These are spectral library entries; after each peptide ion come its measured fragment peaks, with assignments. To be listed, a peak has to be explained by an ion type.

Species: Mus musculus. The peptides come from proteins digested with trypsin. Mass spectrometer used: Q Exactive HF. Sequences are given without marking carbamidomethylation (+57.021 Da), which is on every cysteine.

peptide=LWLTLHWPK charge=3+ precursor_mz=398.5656
(110.072 15) imm(H) / (129.102 15) y1-H2O / (159.092 83) imm(W) /
(244.165 18) y2 / (272.176 100) a2 / (300.170 13) b2 /
(324.145 17) internal HW / (340.696 14) y5^2+ / (352.198 18) internal TLH /
(391.221 12) y6^2+ / (430.243 43) y3 / (437.229 9) internal LHW /
(447.763 10) y7^2+ / (532.289 30) y8-NH3^2+ / (538.276 31) internal TLHW /
(680.386 29) y5 / (781.435 41) y6
Estimated confidence: secure